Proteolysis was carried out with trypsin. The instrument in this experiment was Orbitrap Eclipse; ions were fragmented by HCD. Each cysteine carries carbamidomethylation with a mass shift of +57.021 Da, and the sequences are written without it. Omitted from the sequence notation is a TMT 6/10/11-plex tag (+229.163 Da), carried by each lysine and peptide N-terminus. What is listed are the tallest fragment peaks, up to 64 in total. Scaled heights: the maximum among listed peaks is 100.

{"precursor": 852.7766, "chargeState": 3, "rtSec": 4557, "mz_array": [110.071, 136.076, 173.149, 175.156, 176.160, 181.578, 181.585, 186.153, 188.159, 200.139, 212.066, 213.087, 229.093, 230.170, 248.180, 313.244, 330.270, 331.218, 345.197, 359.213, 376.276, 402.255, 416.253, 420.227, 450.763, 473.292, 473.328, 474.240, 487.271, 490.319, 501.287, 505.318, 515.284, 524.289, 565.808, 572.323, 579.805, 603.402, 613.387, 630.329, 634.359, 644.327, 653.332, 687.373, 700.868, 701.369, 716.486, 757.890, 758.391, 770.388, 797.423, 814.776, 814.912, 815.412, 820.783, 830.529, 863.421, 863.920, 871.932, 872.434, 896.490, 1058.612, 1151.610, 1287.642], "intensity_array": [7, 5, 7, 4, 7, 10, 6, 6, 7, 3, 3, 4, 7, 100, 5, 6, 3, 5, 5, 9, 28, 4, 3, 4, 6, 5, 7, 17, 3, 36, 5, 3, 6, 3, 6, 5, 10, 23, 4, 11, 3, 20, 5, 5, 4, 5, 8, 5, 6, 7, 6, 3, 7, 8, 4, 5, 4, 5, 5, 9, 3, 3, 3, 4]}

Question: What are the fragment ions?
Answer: 376.276 = y1 +K, 490.319 = y2 +N, 603.402 = y3 +I, 716.486 = y4 +L, 830.529 = y5 +N, 1058.612 = y7 +NN, 863.421 = y12++, 359.213 = b1 +E, 474.240 = b2 +D, 416.253 = b3++ +K, 473.292 = y2-NH3, 450.763 = b4-H3PO4++, 515.284 = b5-H3PO4++, 579.805 = b6-H3PO4++, 1287.642 = b7-H3PO4, 644.327 = b7-H3PO4++, 700.868 = b8-H3PO4++, 757.890 = b9-H3PO4++, 814.912 = b10-H3PO4++, 871.932 = b11-H3PO4++, 331.218 = a1, 230.170 = cleaved tag, 701.369 = b8-H3PO4++ 13C, 758.391 = b9-H3PO4++ 13C, 815.412 = b10-H3PO4++ 13C, 863.920 = y12++ 13C, 872.434 = b11-H3PO4++ 13C

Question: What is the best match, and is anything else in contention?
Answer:
1. EDKS(ph)EEEINNNLINK, 0.99

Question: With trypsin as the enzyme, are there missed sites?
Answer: Missed after K3; count 1.

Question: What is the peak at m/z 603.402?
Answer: The peak at m/z 603.402 comes from y3, that is, the last 3 residues (INK), charge 1+.

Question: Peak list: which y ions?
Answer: y1, y2, y3, y4, y5, y7 and y12.